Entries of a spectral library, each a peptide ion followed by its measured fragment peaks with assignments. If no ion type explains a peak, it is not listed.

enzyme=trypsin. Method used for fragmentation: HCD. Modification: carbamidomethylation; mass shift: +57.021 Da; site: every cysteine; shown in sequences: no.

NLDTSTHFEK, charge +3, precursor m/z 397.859
129.102;100 = y1-H2O
130.086;42 = y1-NH3
147.113;42 = y1
189.087;40 = int(TS)
200.139;61 = a2
276.155;13 = y2
331.165;13 = y5^2+
423.225;27 = y3
425.210;22 = y7^2+
473.214;14 = int(STHF)
473.724;13 = y8-H2O^2+
560.277;21 = y4
748.366;36 = y6
Certainty: 99%

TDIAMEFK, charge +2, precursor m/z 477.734
102.055;25 = Imm-E
120.080;100 = Imm-F
129.102;96 = y1-H2O
130.086;26 = y1-NH3
147.113;59 = y1
189.087;36 = a2
217.082;54 = b2
294.180;87 = y2
332.125;21 = int(AME)
405.210;25 = y3-H2O
554.264;39 = y4
625.302;48 = y5
738.385;25 = y6
Certainty: 99%